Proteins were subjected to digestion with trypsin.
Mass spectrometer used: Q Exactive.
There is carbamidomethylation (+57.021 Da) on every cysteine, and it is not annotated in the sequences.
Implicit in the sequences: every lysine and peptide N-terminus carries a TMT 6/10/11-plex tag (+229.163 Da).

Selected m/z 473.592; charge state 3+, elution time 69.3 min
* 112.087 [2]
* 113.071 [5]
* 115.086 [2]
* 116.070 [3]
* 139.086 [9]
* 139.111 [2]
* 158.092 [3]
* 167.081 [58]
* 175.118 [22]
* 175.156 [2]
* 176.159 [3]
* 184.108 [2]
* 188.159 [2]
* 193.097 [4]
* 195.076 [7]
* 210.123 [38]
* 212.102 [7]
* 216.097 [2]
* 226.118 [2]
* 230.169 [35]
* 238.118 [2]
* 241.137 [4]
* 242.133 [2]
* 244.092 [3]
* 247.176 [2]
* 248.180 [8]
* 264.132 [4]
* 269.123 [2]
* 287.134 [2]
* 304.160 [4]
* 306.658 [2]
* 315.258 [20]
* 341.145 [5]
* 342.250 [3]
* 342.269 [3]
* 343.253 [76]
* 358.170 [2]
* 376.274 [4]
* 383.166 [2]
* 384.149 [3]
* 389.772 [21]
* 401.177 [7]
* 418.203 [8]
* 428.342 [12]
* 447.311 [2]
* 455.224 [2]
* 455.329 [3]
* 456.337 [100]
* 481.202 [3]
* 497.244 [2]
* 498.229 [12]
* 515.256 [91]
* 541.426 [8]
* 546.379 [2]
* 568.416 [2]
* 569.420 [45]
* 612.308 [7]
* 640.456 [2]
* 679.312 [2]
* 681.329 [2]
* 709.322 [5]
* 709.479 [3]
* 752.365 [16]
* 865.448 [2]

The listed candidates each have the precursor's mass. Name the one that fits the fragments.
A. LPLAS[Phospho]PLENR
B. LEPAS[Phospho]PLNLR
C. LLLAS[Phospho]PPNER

Which one? C, LLLAS[Phospho]PPNER.

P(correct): 0.99
Fragment ions: 175.118 (y1), 304.160 (y2), 418.203 (y3), 515.256 (y4), 612.308 (y5), 306.658 (y5++), 343.253 (b1), 456.337 (b2), 569.420 (b3), 640.456 (b4), 158.092 (y1-NH3), 287.134 (y2-NH3), 401.177 (y3-NH3), 497.244 (y4-H2O), 498.229 (y4-NH3), 681.329 (y6-H3PO4), 752.365 (y7-H3PO4), 865.448 (y8-H3PO4), 709.479 (b5-H3PO4), 315.258 (a1), 428.342 (a2), 541.426 (a3), 184.108 (internal-PN-CO), 212.102 (internal-PN), 216.097 (internal-NE-CO), 244.092 (internal-NE), 341.145 (internal-PNE), 112.087 (immonium R-NH3), 230.169 (intact tag)